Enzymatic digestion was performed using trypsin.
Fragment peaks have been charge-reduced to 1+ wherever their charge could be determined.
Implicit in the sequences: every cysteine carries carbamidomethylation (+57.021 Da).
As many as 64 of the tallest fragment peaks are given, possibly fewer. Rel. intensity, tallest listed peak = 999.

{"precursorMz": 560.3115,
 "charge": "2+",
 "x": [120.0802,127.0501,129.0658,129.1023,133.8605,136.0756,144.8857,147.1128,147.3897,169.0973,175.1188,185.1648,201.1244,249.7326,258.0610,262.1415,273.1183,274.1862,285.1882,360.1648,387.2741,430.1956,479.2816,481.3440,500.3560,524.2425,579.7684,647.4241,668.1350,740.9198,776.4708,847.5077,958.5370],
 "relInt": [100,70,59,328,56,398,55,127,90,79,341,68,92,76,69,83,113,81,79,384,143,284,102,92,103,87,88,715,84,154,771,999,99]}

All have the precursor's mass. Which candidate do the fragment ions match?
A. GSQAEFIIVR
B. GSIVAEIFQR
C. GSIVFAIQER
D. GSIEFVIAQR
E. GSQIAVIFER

Answer: A

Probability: 0.99
Peaks accounted for: 120.08 = imm. F | 127.05 = b2-H2O+ | 175.12 = y1+ | 273.12 = b3+ | 274.19 = y2+ | 387.27 = y3+ | 479.28 = y8-H2O++ | 500.36 = y4+ | 647.42 = y5+ | 776.47 = y6+ | 847.51 = y7+ | 958.54 = y8-NH3+